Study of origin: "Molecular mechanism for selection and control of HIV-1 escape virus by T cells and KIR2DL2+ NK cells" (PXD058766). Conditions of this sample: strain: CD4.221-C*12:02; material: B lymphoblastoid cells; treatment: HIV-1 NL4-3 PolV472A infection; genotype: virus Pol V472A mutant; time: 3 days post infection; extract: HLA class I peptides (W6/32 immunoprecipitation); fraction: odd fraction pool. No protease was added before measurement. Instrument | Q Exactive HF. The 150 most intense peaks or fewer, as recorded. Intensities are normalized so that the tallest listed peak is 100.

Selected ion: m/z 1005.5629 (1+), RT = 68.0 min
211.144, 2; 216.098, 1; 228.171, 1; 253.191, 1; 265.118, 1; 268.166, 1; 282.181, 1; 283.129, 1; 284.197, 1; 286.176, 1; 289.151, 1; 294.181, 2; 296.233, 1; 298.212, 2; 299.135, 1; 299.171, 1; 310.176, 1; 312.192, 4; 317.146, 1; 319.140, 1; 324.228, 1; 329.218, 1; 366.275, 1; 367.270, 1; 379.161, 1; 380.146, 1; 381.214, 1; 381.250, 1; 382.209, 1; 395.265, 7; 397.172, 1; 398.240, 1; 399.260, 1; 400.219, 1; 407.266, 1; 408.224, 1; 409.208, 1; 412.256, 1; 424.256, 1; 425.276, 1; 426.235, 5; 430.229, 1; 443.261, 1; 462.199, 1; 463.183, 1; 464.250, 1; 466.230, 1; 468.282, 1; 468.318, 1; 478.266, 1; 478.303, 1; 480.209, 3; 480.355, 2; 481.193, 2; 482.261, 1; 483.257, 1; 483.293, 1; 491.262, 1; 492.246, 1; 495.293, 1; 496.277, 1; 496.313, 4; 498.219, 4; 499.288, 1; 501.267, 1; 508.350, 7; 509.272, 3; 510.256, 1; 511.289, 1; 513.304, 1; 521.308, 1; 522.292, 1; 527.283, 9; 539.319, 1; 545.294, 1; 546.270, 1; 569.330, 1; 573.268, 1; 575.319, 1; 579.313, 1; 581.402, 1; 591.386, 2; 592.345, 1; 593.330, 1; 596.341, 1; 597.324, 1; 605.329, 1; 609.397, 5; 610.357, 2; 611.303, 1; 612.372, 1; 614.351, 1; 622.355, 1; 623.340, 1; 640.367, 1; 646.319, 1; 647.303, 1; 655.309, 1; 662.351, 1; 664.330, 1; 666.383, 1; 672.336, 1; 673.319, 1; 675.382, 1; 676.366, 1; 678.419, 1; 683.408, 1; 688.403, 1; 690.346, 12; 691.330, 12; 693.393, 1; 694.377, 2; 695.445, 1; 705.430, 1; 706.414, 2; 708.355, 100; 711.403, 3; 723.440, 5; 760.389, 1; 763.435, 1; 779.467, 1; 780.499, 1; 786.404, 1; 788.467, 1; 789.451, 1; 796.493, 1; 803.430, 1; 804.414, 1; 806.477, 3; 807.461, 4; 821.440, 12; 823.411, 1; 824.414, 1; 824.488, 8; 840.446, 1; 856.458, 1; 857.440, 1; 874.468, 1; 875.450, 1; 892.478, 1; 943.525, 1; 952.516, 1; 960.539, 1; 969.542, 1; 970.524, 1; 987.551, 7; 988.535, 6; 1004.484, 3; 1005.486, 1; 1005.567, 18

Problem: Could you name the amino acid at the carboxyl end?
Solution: Tyrosine, symbol Y.

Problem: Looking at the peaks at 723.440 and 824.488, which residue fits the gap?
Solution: Difference 101.048, in line with threonine (T) (residue mass 101.048).

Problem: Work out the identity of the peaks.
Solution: y6 708.355, precursor 1005.567, y6-H2O 690.346, y7 821.440, y6-NH3 691.330, int. PITNT 527.283, b8 824.488, b4 395.265, b5 508.350, precursor-H2O 987.551, precursor-NH3 988.535, b6 609.397, int. PITN 426.235, b7 723.440, int. PIT 312.192, y4 498.219, b8-NH3 807.461, y4-H2O 480.209, b8-H2O 806.477, b7-NH3 706.414, a5 480.355, b6-H2O 591.386, int. PIT-H2O 294.181, int. IP 211.144, b3 298.212, y4-NH3 481.193, y7-NH3 804.414, int. TNT 317.146, y7-H2O 803.430, int. IPI 324.228, y2 283.129, b7-H2O 705.430, int. TN 216.098, a8 796.493, a6 581.402, int. IPIT 425.276, int. AIP 282.181, a4 367.270, y3 397.172, y2-H2O 265.118, a7 695.445, y3-H2O 379.161, y8-H2O 874.468, y8-NH3 875.450, y5 611.303, y8 892.478, int. TNT-H2O 299.135, int. ITNT 430.229

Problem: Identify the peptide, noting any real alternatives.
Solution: LAIPITNTY
Confidence: 0.99